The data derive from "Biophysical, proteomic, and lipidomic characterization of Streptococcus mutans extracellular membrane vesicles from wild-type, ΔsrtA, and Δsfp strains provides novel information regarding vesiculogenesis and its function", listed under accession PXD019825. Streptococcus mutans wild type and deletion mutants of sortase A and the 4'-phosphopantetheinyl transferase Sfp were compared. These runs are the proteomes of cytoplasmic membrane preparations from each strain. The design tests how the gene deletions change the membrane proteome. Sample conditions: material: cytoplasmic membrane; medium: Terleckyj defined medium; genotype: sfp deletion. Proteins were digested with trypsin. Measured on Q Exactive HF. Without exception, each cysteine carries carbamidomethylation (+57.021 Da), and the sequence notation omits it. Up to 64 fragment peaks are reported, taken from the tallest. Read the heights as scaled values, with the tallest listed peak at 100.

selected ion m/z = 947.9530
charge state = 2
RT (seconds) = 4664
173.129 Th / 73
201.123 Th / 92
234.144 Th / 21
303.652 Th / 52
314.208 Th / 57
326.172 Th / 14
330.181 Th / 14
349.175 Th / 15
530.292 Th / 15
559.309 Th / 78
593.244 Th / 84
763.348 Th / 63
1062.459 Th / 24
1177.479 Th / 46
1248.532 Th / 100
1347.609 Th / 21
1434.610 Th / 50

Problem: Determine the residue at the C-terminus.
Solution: The residue is lysine (K).

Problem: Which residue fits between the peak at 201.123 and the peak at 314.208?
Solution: gap=113.085; residue=leucine or isoleucine (L/I); residue mass=113.084

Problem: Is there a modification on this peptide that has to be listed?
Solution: None.

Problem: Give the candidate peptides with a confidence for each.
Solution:
* SLIFSVADNGQGISDEDK | firm, 99%

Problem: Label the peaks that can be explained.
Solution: 593.24 [y5], 763.35 [y7 +GI], 1062.46 [y10 +NGQ], 1177.48 [y11 +D], 1248.53 [y12 +A], 1347.61 [y13 +V], 1434.61 [y14 +S], 201.12 [b2 +SL], 314.21 [b3 +I], 530.29 [b5-H2O], 173.13 [a2]

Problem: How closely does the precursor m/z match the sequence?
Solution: The calculated m/z equals 947.9551; accordingly, the error equals -2.2 ppm.

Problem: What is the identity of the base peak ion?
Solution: m/z 1248.532, ion y12, the last 12 residues (ADNGQGISDEDK), charge 1+.

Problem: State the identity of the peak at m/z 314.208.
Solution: For m/z 314.208, the assignment is b3: the first 3 residues (SLI), charge 1+.